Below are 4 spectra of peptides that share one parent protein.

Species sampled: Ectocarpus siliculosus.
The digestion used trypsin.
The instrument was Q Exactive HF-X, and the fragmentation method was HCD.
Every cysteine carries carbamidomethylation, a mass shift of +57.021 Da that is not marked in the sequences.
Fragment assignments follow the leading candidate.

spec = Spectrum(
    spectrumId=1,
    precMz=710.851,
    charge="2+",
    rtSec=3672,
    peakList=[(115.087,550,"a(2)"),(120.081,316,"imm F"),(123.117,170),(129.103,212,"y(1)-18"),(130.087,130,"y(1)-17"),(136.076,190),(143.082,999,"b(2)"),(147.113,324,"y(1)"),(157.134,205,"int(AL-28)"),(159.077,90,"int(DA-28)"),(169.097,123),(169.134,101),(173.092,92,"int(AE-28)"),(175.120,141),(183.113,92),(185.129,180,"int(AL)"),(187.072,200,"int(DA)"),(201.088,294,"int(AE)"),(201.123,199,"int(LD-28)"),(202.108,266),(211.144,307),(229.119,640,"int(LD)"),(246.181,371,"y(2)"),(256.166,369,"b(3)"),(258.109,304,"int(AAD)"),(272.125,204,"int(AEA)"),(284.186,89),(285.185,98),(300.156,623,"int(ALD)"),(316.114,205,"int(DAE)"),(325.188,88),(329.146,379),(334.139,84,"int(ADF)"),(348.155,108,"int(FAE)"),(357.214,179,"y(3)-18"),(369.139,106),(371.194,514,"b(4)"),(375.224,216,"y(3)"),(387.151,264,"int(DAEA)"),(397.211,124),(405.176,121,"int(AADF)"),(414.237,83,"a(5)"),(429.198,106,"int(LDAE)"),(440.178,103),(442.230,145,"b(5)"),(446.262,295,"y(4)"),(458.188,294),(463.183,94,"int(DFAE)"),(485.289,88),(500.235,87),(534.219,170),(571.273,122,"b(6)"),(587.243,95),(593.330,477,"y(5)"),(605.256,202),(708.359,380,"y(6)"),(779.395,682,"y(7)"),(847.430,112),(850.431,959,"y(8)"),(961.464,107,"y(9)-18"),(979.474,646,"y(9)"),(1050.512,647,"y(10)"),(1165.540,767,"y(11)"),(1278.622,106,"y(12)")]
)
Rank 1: AALDAEAADFAEVK (high)

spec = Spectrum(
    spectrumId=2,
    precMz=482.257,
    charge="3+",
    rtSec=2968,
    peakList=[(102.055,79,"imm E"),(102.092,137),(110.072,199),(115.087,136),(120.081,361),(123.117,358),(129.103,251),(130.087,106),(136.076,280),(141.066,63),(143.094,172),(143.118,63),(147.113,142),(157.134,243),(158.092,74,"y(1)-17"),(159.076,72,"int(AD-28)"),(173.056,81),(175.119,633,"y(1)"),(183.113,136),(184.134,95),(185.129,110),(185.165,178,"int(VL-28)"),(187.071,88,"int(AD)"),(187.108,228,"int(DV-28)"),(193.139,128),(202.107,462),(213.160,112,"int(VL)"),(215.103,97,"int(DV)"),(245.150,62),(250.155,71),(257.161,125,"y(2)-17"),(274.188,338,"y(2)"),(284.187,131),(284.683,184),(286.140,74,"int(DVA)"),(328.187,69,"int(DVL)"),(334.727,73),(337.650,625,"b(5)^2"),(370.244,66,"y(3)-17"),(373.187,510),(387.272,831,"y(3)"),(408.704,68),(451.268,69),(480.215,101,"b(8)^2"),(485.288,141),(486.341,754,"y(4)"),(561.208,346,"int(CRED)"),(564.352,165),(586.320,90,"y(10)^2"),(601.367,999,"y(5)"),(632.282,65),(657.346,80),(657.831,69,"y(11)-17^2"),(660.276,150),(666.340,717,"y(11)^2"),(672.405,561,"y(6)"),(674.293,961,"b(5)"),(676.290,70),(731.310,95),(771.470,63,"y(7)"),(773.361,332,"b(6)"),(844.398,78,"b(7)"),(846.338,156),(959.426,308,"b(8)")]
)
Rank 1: ICREDVADVLVR (high)

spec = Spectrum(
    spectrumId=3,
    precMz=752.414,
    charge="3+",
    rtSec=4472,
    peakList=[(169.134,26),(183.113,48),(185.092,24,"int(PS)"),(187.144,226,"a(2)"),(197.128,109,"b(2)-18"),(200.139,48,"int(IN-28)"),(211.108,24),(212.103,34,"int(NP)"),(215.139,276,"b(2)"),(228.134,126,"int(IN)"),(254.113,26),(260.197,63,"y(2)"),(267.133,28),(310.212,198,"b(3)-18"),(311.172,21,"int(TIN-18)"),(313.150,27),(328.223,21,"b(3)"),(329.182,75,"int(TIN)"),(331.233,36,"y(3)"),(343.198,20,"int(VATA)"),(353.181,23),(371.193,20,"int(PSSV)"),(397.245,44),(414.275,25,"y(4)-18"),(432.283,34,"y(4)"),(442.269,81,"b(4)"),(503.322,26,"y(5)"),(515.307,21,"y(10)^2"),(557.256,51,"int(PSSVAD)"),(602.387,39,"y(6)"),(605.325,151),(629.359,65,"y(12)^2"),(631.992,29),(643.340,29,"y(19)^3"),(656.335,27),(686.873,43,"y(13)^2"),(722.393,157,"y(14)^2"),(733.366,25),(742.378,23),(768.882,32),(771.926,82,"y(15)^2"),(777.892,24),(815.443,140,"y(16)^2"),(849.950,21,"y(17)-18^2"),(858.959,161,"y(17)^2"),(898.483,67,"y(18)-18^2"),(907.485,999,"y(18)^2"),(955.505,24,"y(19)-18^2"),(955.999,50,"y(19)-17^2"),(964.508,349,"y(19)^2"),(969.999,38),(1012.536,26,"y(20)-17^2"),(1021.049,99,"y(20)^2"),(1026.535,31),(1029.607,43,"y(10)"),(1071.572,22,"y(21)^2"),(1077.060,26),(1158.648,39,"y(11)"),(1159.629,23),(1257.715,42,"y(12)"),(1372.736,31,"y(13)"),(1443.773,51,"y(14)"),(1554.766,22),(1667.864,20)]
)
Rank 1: LTINPSSVADVEGVRDVATALK (high)

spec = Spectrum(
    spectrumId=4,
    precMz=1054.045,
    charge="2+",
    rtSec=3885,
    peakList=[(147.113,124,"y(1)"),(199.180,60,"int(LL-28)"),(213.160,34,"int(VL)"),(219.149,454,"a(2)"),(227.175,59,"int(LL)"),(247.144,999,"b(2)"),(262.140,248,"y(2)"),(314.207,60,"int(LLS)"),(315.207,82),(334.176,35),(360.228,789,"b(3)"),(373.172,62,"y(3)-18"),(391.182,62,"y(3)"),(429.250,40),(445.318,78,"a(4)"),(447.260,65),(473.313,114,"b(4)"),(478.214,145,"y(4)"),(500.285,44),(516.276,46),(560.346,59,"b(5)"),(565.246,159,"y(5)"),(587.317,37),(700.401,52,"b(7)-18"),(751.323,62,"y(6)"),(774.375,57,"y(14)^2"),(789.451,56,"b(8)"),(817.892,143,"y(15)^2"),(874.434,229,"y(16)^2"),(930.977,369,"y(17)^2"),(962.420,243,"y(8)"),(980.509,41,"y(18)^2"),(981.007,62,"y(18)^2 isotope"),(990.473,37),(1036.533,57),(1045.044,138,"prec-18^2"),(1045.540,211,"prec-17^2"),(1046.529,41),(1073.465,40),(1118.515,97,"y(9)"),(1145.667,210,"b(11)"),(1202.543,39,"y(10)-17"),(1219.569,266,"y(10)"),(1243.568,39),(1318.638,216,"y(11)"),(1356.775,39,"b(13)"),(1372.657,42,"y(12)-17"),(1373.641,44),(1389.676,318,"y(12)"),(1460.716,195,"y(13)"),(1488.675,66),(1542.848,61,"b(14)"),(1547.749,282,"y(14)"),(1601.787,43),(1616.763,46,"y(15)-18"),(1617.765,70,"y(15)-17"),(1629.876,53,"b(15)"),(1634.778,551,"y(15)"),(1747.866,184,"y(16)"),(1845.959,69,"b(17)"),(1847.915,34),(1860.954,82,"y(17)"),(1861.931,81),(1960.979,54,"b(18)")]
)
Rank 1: FVLLSSAAVTRPNWSSEDK (high)

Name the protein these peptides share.
NAD(P)-binding domain-containing protein (Esi_0120_0054, D7FIH3).

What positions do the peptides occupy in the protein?
AALDAEAADFAEVK (141-154), LTINPSSVADVEGVRDVATALK (681-702), FVLLSSAAVTRPNWSSEDK (748-766), ICREDVADVLVR (832-843).

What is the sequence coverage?
They cover 67 of 928 residues (7%).